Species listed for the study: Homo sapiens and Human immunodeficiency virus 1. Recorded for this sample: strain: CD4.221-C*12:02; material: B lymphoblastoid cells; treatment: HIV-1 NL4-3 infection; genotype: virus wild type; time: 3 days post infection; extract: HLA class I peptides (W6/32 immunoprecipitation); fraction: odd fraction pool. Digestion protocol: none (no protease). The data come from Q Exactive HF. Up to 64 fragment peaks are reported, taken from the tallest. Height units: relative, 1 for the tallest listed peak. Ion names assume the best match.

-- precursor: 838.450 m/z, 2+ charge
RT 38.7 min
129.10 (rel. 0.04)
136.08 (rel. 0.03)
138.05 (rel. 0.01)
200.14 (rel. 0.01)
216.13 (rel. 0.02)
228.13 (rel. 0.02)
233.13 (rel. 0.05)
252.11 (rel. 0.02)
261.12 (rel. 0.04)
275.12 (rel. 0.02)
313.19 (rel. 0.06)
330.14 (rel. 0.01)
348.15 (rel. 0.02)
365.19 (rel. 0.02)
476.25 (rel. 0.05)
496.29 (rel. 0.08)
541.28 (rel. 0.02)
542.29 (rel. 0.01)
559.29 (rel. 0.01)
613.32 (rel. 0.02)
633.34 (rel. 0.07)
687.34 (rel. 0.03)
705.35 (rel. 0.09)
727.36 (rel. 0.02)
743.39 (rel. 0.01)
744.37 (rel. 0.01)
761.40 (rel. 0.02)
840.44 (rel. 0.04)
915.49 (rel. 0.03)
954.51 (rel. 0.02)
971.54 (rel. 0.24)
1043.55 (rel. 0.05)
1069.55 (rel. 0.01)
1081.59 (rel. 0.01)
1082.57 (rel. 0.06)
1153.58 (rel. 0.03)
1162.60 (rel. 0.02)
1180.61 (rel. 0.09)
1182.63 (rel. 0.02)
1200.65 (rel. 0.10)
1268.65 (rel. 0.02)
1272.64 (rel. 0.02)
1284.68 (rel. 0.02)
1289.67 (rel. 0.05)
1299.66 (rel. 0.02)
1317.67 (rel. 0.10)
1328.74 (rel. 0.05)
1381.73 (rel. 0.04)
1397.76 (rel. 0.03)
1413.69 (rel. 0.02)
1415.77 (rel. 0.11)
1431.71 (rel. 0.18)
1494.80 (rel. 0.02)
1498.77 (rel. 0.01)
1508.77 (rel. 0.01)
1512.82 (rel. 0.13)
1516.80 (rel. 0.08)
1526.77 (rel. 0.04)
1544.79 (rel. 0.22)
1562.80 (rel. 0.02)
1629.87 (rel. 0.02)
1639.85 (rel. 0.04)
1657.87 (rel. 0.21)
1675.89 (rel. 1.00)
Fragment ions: {"y4+": 496.29, "y5+": 633.34, "y6+": 761.40, "y8+": 971.54, "y10+": 1200.65, "y11+": 1328.74, "y12+": 1415.77, "y13+": 1512.82, "b2+": 261.12, "b3+": 348.15, "b4+": 476.25, "b6+": 705.35, "b8+": 915.49, "b9+": 1043.55, "b10+": 1180.61, "b11+": 1317.67, "b12+": 1431.71, "b13+": 1544.79, "y6-NH3+": 744.37, "y8-NH3+": 954.51, "y9-NH3+": 1082.57, "y10-H2O+": 1182.63, "y12-H2O+": 1397.76, "y13-H2O+": 1494.80, "b3-H2O+": 330.14, "b5-H2O+": 559.29, "b6-H2O+": 687.34, "b10-H2O+": 1162.60, "b11-H2O+": 1299.66, "b12-H2O+": 1413.69, "b13-H2O+": 1526.77, "a2+": 233.13, "a11+": 1289.67, "a13+": 1516.80, "prec+": 1675.89, "int NL-CO": 200.14, "int SK": 216.13, "int NL": 228.13, "int HN": 252.11, "int HH": 275.12, "int PSK": 313.19, "int HNL": 365.19, "int PSKTQ": 542.29, "int PLQHH": 613.32, "int PLQHHN": 727.36, "Imm-Y": 136.08}
What it could be:
* YPSKTQPLQHHNLL - 99%
Modified residues: none; Calculated monoisotopic mass: 1674.8842 Da; Observed mass: 1674.885 Da